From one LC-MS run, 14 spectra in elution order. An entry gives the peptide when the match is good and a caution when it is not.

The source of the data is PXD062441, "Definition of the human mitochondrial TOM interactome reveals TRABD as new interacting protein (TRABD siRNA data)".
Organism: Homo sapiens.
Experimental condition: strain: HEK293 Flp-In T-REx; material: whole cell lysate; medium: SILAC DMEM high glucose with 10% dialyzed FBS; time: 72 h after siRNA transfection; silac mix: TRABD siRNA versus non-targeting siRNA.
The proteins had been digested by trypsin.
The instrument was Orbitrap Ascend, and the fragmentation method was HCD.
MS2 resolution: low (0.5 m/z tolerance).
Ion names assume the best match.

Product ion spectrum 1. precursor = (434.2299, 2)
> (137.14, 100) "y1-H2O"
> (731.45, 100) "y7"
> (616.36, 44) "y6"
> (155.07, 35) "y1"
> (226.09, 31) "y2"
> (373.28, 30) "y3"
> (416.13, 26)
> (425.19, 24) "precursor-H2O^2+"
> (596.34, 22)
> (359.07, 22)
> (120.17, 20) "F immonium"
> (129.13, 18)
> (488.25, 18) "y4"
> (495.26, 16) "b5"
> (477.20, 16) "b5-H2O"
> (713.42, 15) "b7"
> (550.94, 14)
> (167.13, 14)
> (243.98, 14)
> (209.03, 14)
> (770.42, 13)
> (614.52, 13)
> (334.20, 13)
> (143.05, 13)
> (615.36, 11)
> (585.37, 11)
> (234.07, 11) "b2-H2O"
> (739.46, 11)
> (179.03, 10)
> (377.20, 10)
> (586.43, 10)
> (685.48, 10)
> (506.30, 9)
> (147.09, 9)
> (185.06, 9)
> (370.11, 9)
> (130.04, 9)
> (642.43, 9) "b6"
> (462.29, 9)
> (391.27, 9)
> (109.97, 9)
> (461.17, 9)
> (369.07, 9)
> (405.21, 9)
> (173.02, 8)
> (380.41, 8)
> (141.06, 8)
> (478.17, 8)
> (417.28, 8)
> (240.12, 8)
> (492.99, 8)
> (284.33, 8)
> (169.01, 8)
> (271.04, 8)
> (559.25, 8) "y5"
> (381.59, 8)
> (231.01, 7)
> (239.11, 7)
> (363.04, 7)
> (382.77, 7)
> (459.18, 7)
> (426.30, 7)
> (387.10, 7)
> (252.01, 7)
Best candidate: K(+8)DGADFAK(+8), probability 0.99
Precursor error: -1.9 ppm | Explained intensity: 48%

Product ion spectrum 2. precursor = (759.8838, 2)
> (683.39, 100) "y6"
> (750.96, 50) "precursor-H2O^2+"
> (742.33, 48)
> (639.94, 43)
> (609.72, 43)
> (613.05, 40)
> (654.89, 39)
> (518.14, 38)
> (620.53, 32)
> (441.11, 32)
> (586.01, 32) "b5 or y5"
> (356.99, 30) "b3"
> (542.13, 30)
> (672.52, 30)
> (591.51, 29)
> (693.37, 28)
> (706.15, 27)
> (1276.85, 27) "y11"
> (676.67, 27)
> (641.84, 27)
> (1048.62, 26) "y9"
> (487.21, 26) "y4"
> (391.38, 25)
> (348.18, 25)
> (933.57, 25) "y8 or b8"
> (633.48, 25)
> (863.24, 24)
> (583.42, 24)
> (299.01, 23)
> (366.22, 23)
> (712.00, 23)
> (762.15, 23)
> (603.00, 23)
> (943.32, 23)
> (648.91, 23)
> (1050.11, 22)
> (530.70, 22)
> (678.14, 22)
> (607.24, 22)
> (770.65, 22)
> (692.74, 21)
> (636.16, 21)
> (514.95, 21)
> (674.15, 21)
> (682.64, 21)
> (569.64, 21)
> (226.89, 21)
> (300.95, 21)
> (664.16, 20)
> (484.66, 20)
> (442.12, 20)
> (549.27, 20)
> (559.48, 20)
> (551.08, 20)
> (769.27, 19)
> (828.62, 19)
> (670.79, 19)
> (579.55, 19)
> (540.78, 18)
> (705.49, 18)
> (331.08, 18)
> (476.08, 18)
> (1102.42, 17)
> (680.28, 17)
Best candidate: LENNDNK(+8)PVTNSR(+10), probability 0.98
Precursor error: -1.5 ppm | Explained intensity: 19%

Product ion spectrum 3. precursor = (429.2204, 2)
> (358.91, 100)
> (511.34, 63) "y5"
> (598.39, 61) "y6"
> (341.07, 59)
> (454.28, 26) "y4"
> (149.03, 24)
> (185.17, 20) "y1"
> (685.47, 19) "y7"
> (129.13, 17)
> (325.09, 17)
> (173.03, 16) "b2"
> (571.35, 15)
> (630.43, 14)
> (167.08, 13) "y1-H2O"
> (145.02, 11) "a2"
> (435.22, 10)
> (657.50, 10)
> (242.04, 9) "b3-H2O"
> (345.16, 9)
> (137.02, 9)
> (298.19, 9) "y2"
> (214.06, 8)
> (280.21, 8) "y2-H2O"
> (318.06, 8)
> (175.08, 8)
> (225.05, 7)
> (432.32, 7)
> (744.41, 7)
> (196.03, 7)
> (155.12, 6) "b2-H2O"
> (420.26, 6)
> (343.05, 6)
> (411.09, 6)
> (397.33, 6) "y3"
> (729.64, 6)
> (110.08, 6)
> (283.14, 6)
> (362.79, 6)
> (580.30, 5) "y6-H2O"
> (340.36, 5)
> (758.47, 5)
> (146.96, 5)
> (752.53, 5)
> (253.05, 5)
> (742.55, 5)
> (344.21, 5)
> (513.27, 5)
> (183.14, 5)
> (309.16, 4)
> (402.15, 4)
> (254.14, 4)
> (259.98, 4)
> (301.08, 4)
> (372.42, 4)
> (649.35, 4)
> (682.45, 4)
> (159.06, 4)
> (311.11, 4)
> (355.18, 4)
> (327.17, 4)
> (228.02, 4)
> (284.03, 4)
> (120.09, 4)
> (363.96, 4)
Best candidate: DGSSGGVIR(+10), probability 0.99
Precursor error: -1.8 ppm | Explained intensity: 36% | Protein: Proteasome subunit beta type-6 (PSMB6, P28072)

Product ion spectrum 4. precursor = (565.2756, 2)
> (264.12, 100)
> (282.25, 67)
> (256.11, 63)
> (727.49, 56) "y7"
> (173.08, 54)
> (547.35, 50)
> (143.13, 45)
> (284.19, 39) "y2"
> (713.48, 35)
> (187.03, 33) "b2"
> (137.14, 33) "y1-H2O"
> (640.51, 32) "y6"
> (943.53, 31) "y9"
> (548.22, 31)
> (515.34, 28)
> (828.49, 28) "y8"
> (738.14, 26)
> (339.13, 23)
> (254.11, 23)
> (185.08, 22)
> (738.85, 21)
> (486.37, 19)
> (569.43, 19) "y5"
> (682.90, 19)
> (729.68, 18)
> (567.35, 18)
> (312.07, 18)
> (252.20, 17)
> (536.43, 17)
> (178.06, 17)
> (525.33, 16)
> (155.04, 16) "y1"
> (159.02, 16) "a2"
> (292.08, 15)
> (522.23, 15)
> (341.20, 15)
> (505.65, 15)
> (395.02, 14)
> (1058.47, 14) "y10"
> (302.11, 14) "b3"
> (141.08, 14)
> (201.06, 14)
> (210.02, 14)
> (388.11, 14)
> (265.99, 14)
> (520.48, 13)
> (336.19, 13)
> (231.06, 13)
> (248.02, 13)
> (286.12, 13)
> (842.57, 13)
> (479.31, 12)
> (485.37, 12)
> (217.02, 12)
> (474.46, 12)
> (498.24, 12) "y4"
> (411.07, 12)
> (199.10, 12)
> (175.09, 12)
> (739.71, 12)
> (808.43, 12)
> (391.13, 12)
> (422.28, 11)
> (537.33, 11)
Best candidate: ADDTSAATIEK(+8), probability 0.99
Precursor error: -2.1 ppm | Explained intensity: 24% | Protein: WW domain-binding protein 11 (WBP11, Q9Y2W2)

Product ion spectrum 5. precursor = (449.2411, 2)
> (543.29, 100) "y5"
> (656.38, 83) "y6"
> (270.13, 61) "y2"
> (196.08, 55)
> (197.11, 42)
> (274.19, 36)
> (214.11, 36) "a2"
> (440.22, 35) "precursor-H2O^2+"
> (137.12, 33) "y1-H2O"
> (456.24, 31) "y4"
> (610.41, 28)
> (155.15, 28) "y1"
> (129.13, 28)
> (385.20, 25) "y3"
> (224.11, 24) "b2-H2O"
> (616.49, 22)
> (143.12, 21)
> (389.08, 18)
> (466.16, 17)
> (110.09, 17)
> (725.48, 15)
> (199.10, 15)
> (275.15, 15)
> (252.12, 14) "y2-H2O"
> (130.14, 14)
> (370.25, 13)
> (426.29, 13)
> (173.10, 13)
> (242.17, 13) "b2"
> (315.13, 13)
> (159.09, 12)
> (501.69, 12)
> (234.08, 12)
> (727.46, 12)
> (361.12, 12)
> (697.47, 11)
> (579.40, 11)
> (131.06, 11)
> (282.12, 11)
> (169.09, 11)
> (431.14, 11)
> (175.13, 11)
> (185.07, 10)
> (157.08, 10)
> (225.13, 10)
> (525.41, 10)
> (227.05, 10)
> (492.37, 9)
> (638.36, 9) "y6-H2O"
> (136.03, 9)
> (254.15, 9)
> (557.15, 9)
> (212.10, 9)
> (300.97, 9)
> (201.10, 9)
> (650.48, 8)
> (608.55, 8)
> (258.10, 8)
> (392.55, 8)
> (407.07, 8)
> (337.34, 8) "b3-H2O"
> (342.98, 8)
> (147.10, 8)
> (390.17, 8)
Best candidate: QILSADDK(+8), probability 0.99
Precursor error: -2.0 ppm | Explained intensity: 41% | Protein: Serine-threonine kinase receptor-associated protein (STRAP, Q9Y3F4)

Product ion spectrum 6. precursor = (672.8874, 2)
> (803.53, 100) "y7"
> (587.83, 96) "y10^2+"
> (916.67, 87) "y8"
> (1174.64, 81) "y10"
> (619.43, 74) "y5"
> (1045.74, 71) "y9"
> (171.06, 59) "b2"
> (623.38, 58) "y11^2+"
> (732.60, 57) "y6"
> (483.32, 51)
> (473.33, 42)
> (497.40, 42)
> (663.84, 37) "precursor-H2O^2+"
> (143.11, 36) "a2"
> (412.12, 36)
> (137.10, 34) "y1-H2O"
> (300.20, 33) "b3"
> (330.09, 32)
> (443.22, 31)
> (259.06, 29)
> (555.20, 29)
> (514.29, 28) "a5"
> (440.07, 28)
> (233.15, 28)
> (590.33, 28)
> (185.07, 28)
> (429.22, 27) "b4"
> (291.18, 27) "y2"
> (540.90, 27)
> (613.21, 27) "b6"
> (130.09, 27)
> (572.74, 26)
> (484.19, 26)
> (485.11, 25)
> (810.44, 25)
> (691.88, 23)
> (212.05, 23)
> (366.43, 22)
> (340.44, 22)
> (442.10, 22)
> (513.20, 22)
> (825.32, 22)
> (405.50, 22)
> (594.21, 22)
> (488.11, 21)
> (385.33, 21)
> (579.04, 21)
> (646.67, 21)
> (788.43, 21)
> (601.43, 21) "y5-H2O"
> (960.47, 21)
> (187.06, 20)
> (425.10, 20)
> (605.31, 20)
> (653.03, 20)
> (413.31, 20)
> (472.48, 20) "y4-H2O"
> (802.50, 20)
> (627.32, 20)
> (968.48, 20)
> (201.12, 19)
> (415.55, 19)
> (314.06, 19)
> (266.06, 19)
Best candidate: VAEELALEQAK(+8)K(+8), probability 0.99
Precursor error: -2.1 ppm | Explained intensity: 46% | Protein: MICOS complex subunit MIC19 (CHCHD3, Q9NX63)

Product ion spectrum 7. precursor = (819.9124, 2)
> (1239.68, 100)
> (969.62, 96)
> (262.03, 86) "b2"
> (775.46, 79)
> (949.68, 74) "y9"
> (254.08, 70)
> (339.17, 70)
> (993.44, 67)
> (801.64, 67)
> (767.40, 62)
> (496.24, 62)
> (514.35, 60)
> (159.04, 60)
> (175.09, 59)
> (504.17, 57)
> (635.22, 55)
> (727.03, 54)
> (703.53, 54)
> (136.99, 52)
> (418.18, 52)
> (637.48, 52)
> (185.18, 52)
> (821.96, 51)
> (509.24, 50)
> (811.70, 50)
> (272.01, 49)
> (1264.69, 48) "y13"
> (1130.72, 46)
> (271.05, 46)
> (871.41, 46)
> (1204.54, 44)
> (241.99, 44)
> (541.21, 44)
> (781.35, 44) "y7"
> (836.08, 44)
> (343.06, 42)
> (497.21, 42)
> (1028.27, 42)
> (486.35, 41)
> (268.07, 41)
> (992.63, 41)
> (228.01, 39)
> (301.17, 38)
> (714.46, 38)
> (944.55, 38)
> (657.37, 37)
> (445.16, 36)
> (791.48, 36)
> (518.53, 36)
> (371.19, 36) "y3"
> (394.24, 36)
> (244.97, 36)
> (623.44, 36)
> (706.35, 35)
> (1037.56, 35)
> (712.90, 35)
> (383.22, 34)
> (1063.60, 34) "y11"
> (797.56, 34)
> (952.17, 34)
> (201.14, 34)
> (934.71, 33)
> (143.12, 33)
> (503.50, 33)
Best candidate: FNISNGGPAPEAITDK(+8), probability 0.90
Precursor error: -2.3 ppm | Explained intensity: 10% | Protein: Phosphoglucomutase-1 (PGM1, P36871)

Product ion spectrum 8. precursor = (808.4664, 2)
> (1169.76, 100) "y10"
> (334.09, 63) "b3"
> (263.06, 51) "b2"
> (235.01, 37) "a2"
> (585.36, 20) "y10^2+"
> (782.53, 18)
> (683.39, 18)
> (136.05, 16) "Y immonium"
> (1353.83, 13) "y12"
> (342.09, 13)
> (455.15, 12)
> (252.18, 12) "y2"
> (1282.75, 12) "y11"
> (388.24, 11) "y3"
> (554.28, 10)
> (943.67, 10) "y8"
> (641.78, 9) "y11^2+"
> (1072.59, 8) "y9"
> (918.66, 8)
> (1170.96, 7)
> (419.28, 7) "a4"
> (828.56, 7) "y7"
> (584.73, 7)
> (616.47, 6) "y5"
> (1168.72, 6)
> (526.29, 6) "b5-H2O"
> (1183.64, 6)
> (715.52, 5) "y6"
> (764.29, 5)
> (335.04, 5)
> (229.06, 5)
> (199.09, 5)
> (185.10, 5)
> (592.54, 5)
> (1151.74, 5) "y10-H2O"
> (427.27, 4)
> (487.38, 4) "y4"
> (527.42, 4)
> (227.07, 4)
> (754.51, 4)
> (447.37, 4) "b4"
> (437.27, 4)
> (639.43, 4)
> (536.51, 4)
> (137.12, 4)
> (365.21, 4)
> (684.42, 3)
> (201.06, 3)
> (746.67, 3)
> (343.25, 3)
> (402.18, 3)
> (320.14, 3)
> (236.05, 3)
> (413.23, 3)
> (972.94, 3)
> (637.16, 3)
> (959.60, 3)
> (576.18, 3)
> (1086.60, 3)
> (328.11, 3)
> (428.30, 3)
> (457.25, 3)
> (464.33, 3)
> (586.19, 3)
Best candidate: VYALPEDLVEVK(+8)PK(+8), probability 0.99
Precursor error: -1.3 ppm | Explained intensity: 64% | Protein: Plastin-3 (PLS3, P13797)

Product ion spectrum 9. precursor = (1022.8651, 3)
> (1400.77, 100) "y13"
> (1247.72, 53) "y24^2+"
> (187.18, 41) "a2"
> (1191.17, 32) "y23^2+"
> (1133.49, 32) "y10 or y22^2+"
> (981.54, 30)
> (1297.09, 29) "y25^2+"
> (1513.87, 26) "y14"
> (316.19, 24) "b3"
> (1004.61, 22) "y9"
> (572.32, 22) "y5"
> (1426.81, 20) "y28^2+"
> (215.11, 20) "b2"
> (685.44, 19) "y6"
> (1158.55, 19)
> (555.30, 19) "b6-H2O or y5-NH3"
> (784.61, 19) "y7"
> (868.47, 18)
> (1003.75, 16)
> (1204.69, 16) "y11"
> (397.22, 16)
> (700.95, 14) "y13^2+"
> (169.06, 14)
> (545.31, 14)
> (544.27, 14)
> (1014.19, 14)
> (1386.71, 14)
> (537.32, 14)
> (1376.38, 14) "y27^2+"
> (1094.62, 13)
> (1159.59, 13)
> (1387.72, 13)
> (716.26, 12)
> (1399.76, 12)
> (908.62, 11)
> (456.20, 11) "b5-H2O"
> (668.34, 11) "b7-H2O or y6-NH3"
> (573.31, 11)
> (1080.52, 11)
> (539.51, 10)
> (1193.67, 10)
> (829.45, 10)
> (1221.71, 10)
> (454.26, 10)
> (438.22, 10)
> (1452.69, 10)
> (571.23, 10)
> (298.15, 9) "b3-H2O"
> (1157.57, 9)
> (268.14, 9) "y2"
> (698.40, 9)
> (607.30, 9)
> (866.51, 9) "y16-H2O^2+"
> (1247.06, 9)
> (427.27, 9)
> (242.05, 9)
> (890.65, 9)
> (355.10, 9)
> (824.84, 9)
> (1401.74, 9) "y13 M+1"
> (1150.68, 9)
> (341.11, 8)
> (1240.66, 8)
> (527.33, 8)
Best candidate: TLTGTVIDSGDGVTHVIPVAEGYVIGSC(cam)IK(+8), probability 0.90
Precursor error: -3.3 ppm | Explained intensity: 55% | Protein: Actin-related protein 3 (ACTR3, P61158)

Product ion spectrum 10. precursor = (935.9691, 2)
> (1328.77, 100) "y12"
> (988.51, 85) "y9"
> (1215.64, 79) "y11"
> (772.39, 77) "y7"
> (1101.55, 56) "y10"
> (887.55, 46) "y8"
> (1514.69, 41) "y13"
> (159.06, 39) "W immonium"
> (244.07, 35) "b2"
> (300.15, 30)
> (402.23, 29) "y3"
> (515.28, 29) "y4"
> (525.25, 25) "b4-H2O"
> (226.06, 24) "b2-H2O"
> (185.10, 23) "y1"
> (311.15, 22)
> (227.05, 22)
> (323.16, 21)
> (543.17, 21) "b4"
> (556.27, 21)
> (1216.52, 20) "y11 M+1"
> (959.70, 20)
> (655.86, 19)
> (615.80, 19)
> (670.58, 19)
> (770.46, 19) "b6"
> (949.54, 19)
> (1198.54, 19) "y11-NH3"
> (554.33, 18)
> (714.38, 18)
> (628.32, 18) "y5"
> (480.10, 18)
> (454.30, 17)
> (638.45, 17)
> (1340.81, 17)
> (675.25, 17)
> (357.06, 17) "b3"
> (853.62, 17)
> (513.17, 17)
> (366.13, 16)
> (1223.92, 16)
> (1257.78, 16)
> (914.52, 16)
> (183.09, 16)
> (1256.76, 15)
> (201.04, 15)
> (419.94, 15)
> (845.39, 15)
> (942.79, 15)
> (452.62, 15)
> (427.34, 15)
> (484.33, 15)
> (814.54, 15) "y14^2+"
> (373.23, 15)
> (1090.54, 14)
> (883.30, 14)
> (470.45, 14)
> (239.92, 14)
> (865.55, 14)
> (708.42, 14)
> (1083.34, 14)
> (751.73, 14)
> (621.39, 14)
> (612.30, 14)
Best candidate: ENLWLNLTDGSILC(cam)GR(+10), probability 0.99
Precursor error: -2.5 ppm | Explained intensity: 53% | Protein: Ubiquitin carboxyl-terminal hydrolase 5 (USP5, P45974)

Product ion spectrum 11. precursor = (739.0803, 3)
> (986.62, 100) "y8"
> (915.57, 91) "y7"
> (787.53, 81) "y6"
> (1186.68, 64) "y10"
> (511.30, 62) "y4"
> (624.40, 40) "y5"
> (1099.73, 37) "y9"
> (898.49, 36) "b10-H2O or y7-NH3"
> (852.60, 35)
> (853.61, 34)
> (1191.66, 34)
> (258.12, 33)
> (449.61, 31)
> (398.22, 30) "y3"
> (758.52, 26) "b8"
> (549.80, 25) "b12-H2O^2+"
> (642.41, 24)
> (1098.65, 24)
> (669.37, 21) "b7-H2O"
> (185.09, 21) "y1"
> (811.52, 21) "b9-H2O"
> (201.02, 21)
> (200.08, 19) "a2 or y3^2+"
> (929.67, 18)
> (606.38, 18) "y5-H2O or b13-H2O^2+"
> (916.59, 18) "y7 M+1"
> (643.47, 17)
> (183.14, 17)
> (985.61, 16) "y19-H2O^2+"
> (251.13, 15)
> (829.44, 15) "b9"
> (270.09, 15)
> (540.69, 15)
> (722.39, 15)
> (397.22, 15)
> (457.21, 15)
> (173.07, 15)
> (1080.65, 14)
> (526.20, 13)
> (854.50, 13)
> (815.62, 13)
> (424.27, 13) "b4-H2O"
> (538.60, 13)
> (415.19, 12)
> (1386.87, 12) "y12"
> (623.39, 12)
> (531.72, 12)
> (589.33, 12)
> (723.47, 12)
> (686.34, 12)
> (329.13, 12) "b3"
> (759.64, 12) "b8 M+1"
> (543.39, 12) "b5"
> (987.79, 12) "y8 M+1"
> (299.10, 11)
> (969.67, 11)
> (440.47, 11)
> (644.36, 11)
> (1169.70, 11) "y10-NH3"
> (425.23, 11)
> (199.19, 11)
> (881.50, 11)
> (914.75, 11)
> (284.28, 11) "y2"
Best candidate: QVTITGSAASISLAQYLINVR(+10), probability 0.99
Precursor error: -2.6 ppm | Explained intensity: 57% | Protein: Poly(rC)-binding protein 2 (PCBP2, Q15366)

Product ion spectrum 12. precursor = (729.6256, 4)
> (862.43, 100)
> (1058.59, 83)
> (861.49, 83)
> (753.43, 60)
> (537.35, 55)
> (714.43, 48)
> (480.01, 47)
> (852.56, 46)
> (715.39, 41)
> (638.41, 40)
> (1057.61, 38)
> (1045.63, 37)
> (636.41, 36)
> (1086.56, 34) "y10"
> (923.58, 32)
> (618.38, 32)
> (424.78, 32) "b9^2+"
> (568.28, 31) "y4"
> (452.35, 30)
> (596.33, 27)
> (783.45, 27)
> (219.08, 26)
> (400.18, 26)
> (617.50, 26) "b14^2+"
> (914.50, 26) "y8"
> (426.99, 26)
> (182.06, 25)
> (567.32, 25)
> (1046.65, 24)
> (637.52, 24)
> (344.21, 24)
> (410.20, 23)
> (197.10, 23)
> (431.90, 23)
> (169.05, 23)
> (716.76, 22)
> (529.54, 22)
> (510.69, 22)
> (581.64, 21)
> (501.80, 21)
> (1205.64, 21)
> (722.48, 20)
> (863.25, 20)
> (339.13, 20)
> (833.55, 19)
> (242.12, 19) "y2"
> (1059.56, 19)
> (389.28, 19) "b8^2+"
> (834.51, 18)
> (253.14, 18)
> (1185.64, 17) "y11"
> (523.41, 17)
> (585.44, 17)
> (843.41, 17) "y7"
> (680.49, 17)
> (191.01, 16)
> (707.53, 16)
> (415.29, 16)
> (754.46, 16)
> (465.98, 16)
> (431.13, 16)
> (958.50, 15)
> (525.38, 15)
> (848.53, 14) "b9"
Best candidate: HLLPTSGAAATAAAAAAAAAAVTAASTSYYGR(+10), probability 0.90
Precursor error: -2.7 ppm | Explained intensity: 13% | Protein: RNA-binding protein 4 (RBM4, Q9BWF3)

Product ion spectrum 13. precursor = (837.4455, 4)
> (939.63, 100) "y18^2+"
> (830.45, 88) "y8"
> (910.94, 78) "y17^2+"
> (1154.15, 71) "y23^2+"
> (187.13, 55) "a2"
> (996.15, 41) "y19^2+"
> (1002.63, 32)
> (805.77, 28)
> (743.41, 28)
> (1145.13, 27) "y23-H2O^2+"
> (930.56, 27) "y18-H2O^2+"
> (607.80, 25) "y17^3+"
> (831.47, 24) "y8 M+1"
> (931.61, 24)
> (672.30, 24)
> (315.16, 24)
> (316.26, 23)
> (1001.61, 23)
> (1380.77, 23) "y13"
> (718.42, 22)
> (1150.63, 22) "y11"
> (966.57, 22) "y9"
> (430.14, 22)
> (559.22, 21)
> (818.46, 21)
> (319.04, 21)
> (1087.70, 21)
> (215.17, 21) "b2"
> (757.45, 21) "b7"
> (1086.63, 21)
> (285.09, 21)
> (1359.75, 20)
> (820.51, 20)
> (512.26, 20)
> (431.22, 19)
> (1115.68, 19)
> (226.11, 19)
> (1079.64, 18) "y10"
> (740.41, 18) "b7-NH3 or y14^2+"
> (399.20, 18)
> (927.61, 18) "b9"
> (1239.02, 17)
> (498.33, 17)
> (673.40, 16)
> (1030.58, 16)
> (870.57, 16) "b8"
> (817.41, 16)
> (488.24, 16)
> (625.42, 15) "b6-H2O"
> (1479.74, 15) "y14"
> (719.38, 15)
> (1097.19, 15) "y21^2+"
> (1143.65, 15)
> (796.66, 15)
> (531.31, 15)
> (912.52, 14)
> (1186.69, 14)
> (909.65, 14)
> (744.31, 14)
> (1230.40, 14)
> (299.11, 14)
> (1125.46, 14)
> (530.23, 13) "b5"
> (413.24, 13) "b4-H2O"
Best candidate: TITDVINIGIGGSDLGPLMVTEALK(+8)PYSSGGPR(+10), probability 0.99
Precursor error: -2.4 ppm | Explained intensity: 51% | Protein: Glucose-6-phosphate isomerase (GPI, P06744)

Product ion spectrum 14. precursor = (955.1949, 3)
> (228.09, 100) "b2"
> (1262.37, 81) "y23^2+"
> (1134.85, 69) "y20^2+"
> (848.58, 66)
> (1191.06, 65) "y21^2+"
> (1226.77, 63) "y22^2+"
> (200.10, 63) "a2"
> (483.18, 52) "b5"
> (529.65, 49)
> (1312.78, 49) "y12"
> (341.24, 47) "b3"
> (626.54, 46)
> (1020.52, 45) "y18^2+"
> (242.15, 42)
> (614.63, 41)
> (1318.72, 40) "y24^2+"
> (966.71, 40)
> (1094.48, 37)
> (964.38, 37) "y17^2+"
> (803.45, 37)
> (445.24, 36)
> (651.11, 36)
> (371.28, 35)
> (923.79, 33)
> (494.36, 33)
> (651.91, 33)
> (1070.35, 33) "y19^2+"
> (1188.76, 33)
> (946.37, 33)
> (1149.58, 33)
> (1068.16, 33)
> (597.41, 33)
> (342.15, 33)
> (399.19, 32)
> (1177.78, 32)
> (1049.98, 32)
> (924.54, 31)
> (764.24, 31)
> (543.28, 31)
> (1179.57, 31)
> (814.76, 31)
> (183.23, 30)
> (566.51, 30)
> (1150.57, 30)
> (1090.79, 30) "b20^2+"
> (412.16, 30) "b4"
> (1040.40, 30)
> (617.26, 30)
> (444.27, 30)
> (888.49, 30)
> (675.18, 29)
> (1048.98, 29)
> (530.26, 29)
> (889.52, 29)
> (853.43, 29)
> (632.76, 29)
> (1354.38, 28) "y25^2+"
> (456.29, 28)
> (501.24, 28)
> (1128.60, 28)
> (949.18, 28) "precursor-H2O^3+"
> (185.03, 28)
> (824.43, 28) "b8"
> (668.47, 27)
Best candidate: (cam)-VAIAALEVLEEENLAENADKLGIILR, probability 0.30